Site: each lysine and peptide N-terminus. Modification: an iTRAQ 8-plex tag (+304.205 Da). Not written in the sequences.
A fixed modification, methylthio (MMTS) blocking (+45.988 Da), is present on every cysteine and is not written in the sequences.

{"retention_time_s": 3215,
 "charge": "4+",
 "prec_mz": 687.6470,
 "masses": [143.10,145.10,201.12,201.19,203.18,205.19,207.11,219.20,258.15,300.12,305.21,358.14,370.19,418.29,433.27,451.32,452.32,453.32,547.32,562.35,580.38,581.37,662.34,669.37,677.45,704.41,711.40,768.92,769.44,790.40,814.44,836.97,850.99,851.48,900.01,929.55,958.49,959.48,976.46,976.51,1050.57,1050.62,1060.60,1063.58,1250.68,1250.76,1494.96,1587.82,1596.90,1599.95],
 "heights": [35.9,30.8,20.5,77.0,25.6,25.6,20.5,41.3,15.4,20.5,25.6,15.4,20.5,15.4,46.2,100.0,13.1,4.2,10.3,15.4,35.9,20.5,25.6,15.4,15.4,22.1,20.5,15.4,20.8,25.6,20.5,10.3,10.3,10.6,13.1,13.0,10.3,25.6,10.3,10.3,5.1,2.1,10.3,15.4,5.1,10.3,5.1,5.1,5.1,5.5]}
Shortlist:
1. QNDQVSFASLVEELKK [probable]
Precursor error: -1.6 ppm; Bonds covered: 6 of 15; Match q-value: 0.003; Protein match: Kinectin (KTN1, Q86UP2); Protein's organism: Homo sapiens; Observed mass: 2746.559 Da
Annotation: y1 (451.32), b1 (433.27), cleaved tag (305.21), b3 (662.34), b4 (790.40), b6-NH3 (959.48), b6 (976.51), b2 (547.32), b6-H2O (958.49)

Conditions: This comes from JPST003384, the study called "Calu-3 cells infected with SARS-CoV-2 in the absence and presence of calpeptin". Species: Homo sapiens. Experimental condition: strain: Calu-3; material: cells. Proteins were cut into peptides with trypsin. Note that the instrument was TripleTOF 5600.